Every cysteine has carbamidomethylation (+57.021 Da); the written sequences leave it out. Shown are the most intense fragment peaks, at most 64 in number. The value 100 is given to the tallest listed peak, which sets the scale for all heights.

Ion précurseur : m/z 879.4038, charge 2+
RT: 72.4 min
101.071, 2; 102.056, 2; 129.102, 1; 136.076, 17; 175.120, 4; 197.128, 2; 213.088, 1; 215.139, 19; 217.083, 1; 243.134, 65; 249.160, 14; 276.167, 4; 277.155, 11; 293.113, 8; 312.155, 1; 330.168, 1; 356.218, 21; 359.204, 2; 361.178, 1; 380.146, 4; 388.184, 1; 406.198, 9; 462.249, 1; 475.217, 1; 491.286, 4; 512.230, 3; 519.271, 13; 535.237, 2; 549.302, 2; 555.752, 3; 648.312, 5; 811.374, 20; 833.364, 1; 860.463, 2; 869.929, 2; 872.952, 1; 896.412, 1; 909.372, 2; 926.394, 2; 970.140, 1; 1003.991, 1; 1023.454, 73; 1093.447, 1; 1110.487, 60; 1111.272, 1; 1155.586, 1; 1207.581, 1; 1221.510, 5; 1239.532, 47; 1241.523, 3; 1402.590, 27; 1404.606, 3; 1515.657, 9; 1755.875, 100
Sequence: LELYESPDYEGWTR [0.99]
PTMs: none | Theoretical neutral mass: 1756.7944 Da | Mass error: -0.8 ppm | Explained intensity: 78% | Cleavages seen: 12 of 13 | From protein: Cytosol aminopeptidase (S-Lap4, Q95R35) | Species: Drosophila melanogaster
Identified fragments: 1023.45 is y8; 243.13 is b2; 1110.49 is b9; 1239.53 is b10; 1402.59 is y11; 356.22 is b3; 811.37 is y6; 215.14 is a2; 136.08 is imm. Y; 249.16 is internal LY-CO; 519.27 is b4; 277.16 is internal LY; 1515.66 is y12; 406.20 is internal ELY; 293.11 is internal YE; 648.31 is b5; 1221.51 is b10-H2O; 491.29 is a4; 380.15 is internal YES; 276.17 is y2; 175.12 is y1; 512.23 is y8^2; 555.75 is y9^2; 926.39 is y7; 909.37 is y7-NH3; 102.06 is imm. E; 535.24 is internal ELYE; 388.18 is internal ELY-H2O; 462.25 is y3; 1093.45 is y9-NH3; 217.08 is internal ES; 213.09 is internal PD

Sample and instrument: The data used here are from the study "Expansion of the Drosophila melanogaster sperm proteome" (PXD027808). Organism of origin: Drosophila melanogaster. Sample conditions: strain: w1118; material: sperm from seminal vesicles; time: 7 days old; medium: cornmeal medium. The protease here was trypsin. Spectrometer: Q Exactive.